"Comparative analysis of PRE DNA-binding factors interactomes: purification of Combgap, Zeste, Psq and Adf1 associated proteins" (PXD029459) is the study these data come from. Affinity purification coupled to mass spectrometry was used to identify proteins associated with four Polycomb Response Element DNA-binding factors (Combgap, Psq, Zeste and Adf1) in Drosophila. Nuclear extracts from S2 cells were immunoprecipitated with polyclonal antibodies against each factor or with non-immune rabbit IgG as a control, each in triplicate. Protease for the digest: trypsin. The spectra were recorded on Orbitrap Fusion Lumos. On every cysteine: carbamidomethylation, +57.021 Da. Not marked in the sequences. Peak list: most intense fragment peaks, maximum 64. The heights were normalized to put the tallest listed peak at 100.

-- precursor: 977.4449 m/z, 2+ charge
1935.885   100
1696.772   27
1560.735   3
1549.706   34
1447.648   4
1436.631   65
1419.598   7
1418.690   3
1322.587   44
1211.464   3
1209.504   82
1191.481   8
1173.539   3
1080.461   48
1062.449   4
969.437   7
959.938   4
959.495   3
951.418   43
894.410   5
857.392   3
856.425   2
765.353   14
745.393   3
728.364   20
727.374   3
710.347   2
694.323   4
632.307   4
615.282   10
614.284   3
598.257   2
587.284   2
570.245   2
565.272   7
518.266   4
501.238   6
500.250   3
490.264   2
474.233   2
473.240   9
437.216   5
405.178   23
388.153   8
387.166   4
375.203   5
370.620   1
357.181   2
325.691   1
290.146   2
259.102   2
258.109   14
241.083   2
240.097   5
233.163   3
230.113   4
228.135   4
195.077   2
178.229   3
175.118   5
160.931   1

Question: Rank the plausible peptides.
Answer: QEFINLEEGEAEQFDR - firm

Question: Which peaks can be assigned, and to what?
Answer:
- 1209.504: y10
- 1436.631: y12
- 1080.461: y9
- 1322.587: y11
- 951.418: y8
- 1549.706: y13
- 1696.772: y14
- 405.178: b3
- 728.364: b6-NH3
- 258.109: b2
- 765.353: y6
- 615.282: b5-NH3
- 1191.481: y10-H2O
- 388.153: b3-NH3
- 565.272: y4
- 1419.598: y12-NH3
- 501.238: b4-NH3
- 175.118: y1
- 375.203: int. FIN
- 437.216: y3
- 240.097: b2-H2O
- 387.166: b3-H2O
- 694.323: y5
- 1062.449: y9-H2O
- 230.113: a2
- 518.266: b4
- 228.135: int. IN
- 632.307: b5
- 500.250: b4-H2O
- 727.374: b6-H2O
- 745.393: b6
- 241.083: b2-NH3
- 490.264: a4
- 290.146: y2
- 856.425: b7-H2O

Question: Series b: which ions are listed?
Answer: b2, b3, b4, b5 and b6.

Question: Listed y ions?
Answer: y1, y2, y3, y4, y5, y6, y8, y9, y10, y11, y12, y13 and y14.

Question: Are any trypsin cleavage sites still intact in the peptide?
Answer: The peptide contains none.

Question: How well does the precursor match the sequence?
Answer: Theory gives m/z 977.4449; the error is then 0.0 ppm.